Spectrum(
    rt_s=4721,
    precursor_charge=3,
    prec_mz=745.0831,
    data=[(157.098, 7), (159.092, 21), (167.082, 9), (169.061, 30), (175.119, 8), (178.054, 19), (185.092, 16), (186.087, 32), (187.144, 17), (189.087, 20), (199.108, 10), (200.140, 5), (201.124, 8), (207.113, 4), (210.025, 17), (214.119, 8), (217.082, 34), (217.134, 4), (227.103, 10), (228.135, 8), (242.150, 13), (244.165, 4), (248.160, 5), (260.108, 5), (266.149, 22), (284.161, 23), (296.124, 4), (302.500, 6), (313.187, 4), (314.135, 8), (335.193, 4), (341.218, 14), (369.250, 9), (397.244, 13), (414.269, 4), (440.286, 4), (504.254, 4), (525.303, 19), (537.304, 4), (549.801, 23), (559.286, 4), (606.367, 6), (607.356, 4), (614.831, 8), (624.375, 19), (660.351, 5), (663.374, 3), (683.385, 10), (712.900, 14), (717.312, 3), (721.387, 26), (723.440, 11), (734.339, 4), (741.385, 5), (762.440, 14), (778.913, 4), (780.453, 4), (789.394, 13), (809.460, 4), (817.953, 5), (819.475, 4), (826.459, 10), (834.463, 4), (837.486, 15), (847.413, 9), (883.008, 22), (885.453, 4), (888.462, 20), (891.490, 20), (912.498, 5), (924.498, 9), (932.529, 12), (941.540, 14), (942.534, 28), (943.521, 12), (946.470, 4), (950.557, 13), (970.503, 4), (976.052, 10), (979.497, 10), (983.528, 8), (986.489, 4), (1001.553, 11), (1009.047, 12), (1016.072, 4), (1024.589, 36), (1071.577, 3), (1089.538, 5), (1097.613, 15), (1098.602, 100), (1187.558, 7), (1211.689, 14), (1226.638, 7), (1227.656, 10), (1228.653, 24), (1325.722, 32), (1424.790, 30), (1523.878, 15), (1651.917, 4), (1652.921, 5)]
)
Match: not identified
Precursor neutral mass: 2232.227 Da

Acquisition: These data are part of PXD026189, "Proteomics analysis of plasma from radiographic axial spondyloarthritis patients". The sample comes from Homo sapiens. Recorded for this sample: material: depleted plasma; treatment: adalimumab; clinical group: axial spondyloarthritis, responder. Proteins were proteolysed with trypsin. The experiment used Q Exactive HF as its mass spectrometer.